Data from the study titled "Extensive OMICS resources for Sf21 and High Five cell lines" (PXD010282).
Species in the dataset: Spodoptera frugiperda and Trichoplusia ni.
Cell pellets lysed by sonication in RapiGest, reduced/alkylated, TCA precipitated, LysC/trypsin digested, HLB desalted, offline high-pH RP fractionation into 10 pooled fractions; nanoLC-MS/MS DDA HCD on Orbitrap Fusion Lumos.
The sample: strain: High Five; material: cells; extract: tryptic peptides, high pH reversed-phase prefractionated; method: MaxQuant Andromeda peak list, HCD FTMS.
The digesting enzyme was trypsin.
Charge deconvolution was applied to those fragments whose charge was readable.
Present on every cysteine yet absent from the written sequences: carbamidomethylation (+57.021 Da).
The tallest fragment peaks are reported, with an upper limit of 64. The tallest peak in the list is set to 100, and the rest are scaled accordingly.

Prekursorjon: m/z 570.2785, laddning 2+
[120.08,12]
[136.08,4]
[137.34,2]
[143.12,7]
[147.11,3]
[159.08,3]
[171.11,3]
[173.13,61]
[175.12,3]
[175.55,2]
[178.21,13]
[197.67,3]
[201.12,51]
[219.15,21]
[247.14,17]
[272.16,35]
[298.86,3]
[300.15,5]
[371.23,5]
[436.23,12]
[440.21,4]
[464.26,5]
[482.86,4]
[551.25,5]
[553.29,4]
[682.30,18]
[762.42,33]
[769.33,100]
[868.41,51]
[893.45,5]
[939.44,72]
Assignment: SLAVSMDNFR
How sure: confident
Competing matches: -
Modified residues: none; Chemical formula: C48H78N14O16S; Precursor error: -1.4 ppm; Bond coverage: 7 of 9; Order not shown by the fragments: S1-L2, N8-F9
Assignments: 120.08 = immonium F, 143.12 = internal-AV-CO, 171.11 = internal-AV, 173.13 = a2, 175.12 = y1, 201.12 = b2, 272.16 = b3, 371.23 = b4, 436.23 = y3, 551.25 = y4, 682.30 = y5, 769.33 = y6, 868.41 = y7, 939.44 = y8